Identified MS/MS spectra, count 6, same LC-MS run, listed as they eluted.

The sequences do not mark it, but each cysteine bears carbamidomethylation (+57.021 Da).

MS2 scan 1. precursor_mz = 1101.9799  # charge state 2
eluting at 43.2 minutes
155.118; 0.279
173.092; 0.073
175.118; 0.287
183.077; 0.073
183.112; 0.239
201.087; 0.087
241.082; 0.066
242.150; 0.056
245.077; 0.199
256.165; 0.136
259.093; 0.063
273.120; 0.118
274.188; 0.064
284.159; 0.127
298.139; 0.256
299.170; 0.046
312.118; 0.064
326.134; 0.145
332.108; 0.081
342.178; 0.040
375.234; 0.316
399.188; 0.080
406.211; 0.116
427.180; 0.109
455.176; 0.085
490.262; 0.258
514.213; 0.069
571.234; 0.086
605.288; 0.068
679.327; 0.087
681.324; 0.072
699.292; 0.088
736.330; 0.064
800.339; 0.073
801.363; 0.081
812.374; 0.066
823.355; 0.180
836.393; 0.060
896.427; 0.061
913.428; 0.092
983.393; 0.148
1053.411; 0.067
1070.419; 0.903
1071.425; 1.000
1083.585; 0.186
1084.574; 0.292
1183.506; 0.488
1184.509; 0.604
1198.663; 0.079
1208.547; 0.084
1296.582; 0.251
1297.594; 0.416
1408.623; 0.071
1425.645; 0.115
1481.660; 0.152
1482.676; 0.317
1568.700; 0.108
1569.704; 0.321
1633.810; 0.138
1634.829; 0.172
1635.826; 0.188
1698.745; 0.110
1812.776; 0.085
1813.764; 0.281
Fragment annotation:
175.118 → y1 +R
274.188 → y2 +V
375.234 → y3 +T
490.262 → y4 +D
605.288 → y5 +D
736.330 → y6 +M
823.355 → y7 +S
983.393 → y8 +C
1070.419 → y9 +S
1183.506 → y10 +I
1296.582 → y11 +L
1481.660 → y13 +GQ
1568.700 → y14 +S
1812.776 → y16 +DE
1053.411 → y9-NH3
571.234 → b5-CH4SO
273.120 → int(SGQ)
299.170 → int(GQL)
332.108 → int(DES)
1071.425 → y9 isotope
1184.509 → y10 isotope
Peptide: [+43.0058]-M[+15.9949]TVDESGQLISCSMDDTVR
Match confidence: 90%
Modified residues: carbamylation on the N-terminus and oxidation on M1
Bonds covered: 14 of 18
Protein's organism: Homo sapiens
Observed mass: 2201.945 Da
Stretches of unproven order: M1-V3, D4-E5, G7-Q8

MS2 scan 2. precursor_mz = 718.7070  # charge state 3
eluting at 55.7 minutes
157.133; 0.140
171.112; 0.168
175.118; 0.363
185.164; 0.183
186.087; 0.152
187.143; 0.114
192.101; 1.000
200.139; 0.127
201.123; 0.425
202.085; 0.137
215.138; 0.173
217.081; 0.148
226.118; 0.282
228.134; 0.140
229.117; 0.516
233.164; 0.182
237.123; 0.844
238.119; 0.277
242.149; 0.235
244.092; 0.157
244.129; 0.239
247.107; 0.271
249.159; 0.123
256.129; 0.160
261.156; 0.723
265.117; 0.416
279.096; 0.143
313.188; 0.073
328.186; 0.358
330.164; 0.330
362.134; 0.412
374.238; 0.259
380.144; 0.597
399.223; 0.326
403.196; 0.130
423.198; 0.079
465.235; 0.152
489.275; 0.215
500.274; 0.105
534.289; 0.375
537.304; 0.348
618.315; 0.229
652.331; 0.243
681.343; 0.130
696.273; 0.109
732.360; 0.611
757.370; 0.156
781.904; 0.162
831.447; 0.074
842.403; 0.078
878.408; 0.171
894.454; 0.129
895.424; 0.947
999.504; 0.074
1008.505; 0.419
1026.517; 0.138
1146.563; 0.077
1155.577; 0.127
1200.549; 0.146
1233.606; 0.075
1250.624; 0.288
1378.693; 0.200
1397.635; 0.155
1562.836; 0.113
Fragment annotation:
261.156 → y2 +NK
374.238 → y3 +L
537.304 → y4 +Y
652.331 → y5 +D
894.454 → y7 +EI
1008.505 → y8 +N
1250.624 → y10 +NK
1378.693 → y11 +Q
1562.836 → y13 +AI
781.904 → y13++
831.447 → y14++ +V
265.117 → b2 +YT
380.144 → b3 +D
244.129 → y2-NH3
1233.606 → y10-NH3
681.343 → y11-NH3++
247.107 → b2-H2O
362.134 → b3-H2O
237.123 → a2
313.188 → int(AIQ)
328.186 → int(DLV)
330.164 → int(TDL)
399.223 → int(DLVA)
Peptide: YTDLVAIQNKNEIDYLNK
Match confidence: 99%
Modified residues: none
Bonds covered: 12 of 17
Protein's organism: Homo sapiens
Observed mass: 2153.099 Da
Stretches of unproven order: Y1-T2, A6-I7, N9-K10, E12-I13, N17-K18

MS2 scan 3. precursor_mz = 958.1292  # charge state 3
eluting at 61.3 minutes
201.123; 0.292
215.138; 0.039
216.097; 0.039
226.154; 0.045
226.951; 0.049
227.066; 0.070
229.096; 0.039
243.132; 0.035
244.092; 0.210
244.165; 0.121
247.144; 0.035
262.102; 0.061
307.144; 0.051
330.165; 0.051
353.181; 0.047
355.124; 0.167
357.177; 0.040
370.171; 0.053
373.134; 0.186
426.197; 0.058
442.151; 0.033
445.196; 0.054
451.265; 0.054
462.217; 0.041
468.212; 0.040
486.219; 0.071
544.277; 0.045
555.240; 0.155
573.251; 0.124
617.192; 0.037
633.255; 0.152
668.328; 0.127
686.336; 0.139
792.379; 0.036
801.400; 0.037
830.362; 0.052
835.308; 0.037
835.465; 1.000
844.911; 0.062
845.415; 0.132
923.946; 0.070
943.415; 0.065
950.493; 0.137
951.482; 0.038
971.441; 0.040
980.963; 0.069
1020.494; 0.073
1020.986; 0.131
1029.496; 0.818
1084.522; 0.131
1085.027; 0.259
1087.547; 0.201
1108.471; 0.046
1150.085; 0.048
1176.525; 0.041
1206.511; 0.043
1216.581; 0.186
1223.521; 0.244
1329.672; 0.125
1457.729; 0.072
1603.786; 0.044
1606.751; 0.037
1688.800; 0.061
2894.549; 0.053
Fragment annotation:
451.265 → y3 +YLR
835.465 → y7
950.493 → y8 +D
1087.547 → y9 +H
544.277 → y9++
1216.581 → y10 +E
1329.672 → y11 +L
1457.729 → y13 +GA
801.400 → y15++ +GS
1688.800 → y16 +S
844.911 → y16++
923.946 → y18++ +SA
980.963 → y19++ +N
1029.496 → y20++ +P
201.123 → b2 +SI
330.165 → b3 +E
445.196 → b4 +D
573.251 → b5 +Q
686.336 → b6 +L
792.379 → y15-H2O++
1020.494 → y20-H2O++
1020.986 → y20-NH3++
1084.522 → y21-H2O++
1085.027 → y21-NH3++
555.240 → b5-H2O
668.328 → b6-H2O
215.138 → int(IE-CO)
216.097 → int(ASG)
243.132 → int(IE)
244.092 → int(DQ)
355.124 → int(EDQ-H2O)
357.177 → int(DQL)
370.171 → int(PNSA)
373.134 → int(EDQ)
486.219 → int(IEDQ)
845.415 → y16++ isotope
Peptide: SIEDQLQPNSASGSGALEHDPSSIYLR as its M+1 isotope
Match confidence: 90%
Modified residues: none
Bonds covered: 17 of 26
Protein's organism: Homo sapiens
Observed mass: 2871.366 Da (M+1 peak)
Stretches of unproven order: S1-I2, S10-A11, G13-S14, G15-A16, P21-I24, Y25-R27

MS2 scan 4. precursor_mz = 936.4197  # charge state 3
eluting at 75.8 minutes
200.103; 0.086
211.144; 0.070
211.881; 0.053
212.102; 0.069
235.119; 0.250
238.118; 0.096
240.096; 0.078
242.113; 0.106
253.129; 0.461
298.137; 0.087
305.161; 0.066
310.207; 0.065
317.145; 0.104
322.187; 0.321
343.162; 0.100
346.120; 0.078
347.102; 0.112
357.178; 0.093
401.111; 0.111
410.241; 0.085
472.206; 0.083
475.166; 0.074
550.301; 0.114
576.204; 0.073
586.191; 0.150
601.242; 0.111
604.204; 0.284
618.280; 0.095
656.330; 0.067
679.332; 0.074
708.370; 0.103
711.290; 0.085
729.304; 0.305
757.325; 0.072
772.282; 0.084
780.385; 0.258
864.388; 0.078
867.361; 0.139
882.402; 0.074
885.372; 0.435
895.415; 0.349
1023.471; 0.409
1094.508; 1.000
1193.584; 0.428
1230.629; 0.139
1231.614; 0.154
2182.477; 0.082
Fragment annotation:
322.187 → y2 +FR
550.301 → y4 +EV
679.332 → y5 +E
780.385 → y6 +T
895.415 → y7 +D
1023.471 → y8 +Q
1094.508 → y9 +A
1193.584 → y10 +V
475.166 → b4
604.204 → b5 +E
772.282 → b7 +PA
885.372 → b8 +L
305.161 → y2-NH3
240.096 → b2-H2O
401.111 → b3-NH3
586.191 → b5-H2O
867.361 → b8-H2O
576.204 → a5
200.103 → int(AQ)
211.144 → int(LP)
298.137 → int(EPA)
343.162 → int(PSAS)
347.102 → int(ECG)
357.178 → int(EQV)
472.206 → int(PSASE)
601.242 → int(PSASEE)
Peptide: QECGEPALPSASEEQVAQDTEEVFR as its M+1 isotope
Match confidence: 90%
Modified residues: only the fixed ones
Bonds covered: 12 of 24
Protein's organism: Homo sapiens
Observed mass: 2806.237 Da (M+1 peak)
Stretches of unproven order: Q1-G4, P6-A7, P9-Q15, E22-V23, F24-R25

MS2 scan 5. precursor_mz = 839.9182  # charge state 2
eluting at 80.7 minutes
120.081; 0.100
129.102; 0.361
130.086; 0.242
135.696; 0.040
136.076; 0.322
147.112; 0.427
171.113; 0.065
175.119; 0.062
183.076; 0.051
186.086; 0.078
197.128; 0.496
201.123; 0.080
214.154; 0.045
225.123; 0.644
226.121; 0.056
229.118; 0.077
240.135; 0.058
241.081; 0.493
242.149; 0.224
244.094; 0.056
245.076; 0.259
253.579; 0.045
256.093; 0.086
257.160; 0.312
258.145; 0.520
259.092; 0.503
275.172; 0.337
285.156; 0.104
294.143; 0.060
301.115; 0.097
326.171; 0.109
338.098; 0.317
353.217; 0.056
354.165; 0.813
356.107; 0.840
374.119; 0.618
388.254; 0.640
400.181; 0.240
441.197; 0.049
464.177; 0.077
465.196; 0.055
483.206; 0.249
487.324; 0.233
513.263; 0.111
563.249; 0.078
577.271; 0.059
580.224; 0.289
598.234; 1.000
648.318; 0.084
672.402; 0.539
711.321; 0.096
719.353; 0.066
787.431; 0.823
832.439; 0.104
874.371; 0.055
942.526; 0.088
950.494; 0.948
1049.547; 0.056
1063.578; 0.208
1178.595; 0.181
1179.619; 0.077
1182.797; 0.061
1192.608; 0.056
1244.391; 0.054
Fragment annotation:
147.112 → y1 +K
275.172 → y2 +Q
388.254 → y3 +L
487.324 → y4 +V
672.402 → y6 +GQ
787.431 → y7 +D
950.494 → y8 +Y
1063.578 → y9 +L
1178.595 → y10 +D
242.149 → b2 +QL
129.102 → y1-H2O
130.086 → y1-NH3
257.160 → y2-H2O
258.145 → y2-NH3
225.123 → b2-NH3
354.165 → b3-NH3
483.206 → b4-NH3
598.234 → b5-NH3
711.321 → b6-NH3
214.154 → a2
186.086 → int(GQ)
201.123 → int(DL-CO)
229.118 → int(DL)
241.081 → int(EE-H2O)
245.076 → int(ED)
259.092 → int(EE)
285.156 → int(GQV)
301.115 → int(DGQ)
356.107 → int(EED-H2O)
374.119 → int(EED)
400.181 → int(DGQV)
464.177 → int(YDGQ)
136.076 → Imm-Y
Peptide: QLEEDLYDGQVLQK as its M+1 isotope
Match confidence: 90%
Modified residues: none
Bonds covered: 10 of 13
Protein's organism: Homo sapiens
Observed mass: 1677.822 Da (M+1 peak)
Stretches of unproven order: Q1-L2, G9-Q10

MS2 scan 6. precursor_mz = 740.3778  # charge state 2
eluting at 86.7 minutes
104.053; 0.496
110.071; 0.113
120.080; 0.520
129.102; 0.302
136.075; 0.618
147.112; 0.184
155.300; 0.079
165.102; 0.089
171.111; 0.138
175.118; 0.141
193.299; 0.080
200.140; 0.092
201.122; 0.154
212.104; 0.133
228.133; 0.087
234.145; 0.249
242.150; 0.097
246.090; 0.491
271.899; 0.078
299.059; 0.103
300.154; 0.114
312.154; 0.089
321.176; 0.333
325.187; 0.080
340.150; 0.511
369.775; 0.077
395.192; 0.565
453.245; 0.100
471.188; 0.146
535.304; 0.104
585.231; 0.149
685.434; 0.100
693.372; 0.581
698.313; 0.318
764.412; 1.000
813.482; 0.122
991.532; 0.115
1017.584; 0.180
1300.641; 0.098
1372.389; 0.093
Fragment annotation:
147.112 → y1 +K
234.145 → y2 +S
321.176 → y3 +S
535.304 → y5 +TL
693.372 → y7 +GT
764.412 → y8 +A
991.532 → y10 +NI
129.102 → y1-H2O
340.150 → b3-NH3
471.188 → b4-NH3
585.231 → b5-NH3
698.313 → b6-NH3
200.140 → int(NI-CO)
201.122 → int(LS)
228.133 → int(NI)
242.150 → int(IAG)
246.090 → int(MN)
104.053 → Imm-M
Peptide: QDLMNIAGTTLSSK as its M+1 isotope
Match confidence: 90%
Modified residues: none
Bonds covered: 7 of 13
Protein's organism: Homo sapiens
Observed mass: 1478.741 Da (M+1 peak)
Stretches of unproven order: Q1-M4, N5-I6, G8-T9, T10-L11

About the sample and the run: Source species: Homo sapiens. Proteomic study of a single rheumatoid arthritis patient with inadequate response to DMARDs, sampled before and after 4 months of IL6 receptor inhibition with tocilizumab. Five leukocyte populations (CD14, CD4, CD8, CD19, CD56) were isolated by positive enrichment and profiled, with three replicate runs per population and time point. Sample details: clinical group: rheumatoid arthritis; material: CD19+ B cells; treatment: tocilizumab; time: 4 months; method: LC-MS/MS Q Exactive. Enzyme used for proteolysis: trypsin. Fragmentation method: HCD.